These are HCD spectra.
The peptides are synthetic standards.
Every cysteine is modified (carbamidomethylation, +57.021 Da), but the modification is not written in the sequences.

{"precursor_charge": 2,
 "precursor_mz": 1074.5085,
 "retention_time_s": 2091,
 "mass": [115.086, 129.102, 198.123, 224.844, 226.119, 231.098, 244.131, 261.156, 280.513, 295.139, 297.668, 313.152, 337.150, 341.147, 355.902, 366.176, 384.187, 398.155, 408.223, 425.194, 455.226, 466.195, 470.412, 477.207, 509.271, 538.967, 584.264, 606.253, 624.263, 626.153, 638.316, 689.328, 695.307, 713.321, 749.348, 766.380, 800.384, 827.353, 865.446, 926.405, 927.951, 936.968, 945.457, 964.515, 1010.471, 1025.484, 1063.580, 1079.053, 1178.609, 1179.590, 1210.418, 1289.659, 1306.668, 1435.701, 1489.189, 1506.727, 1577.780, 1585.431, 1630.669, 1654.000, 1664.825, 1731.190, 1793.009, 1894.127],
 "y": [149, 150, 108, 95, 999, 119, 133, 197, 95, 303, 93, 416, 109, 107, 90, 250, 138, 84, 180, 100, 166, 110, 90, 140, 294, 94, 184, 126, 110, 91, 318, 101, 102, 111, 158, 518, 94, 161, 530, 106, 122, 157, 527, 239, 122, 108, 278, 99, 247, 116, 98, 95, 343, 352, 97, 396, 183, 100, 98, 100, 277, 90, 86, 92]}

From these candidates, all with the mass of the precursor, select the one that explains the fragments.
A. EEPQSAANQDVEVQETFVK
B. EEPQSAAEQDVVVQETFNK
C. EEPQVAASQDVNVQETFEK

Select B (EEPQSAAEQDVVVQETFNK).

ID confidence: 99%
Fragment assignments:
m/z 129.102: y1-H2O
m/z 198.123: int(PQ-CO)
m/z 226.119: int(PQ)
m/z 231.098: a2
m/z 244.131: y2-NH3
m/z 261.156: y2
m/z 295.139: int(PQS-H2O)
m/z 313.152: int(PQS)
m/z 384.187: int(PQSA)
m/z 408.223: y3
m/z 455.226: int(PQSAA)
m/z 466.195: b4-H2O
m/z 509.271: y4
m/z 584.264: int(PQSAAE)
m/z 624.263: b6-H2O
m/z 638.316: y5
m/z 695.307: b7-H2O
m/z 713.321: b7
m/z 749.348: y6-NH3
m/z 766.380: y6
m/z 865.446: y7
m/z 936.968: y17-NH3^2+
m/z 945.457: y17^2+
m/z 964.515: y8
m/z 1063.580: y9
m/z 1178.609: y10
m/z 1289.659: y11-NH3
m/z 1306.668: y11
m/z 1435.701: y12
m/z 1506.727: y13
m/z 1577.780: y14
m/z 1664.825: y15